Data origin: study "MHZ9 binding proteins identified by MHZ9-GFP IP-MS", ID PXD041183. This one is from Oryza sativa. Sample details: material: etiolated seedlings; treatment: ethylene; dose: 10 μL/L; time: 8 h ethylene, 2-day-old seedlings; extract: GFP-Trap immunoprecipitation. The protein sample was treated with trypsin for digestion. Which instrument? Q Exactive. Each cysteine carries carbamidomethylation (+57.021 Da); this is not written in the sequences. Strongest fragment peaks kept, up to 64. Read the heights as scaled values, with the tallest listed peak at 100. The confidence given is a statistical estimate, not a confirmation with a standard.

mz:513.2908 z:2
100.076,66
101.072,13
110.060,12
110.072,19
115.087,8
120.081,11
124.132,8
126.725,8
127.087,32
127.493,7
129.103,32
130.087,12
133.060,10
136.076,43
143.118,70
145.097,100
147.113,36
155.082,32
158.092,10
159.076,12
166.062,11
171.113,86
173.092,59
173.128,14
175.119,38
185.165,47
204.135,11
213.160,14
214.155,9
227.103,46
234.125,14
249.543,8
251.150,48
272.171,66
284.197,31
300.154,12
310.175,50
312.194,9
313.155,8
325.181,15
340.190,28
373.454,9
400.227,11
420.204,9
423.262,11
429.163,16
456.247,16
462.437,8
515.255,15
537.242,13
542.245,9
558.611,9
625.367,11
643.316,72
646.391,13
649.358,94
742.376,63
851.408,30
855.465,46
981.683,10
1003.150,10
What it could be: {"AVLVQNEPR": "confident, 99%"}
Theoretical neutral mass: 1024.5665 Da; Backbone bonds with an ion: 7 of 8; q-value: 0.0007; Measured neutral mass: 1024.567 Da
Matched peaks: 101.072 = imm Q | 143.118 = a(2) | 158.092 = y(1)-NH3 | 171.113 = b(2) | 175.119 = y(1) | 272.171 = y(2) | 284.197 = b(3) | 313.155 = y(5)-H2O 2+ | 515.255 = y(4) | 625.367 = b(6) | 643.316 = y(5) | 742.376 = y(6) | 855.465 = y(7)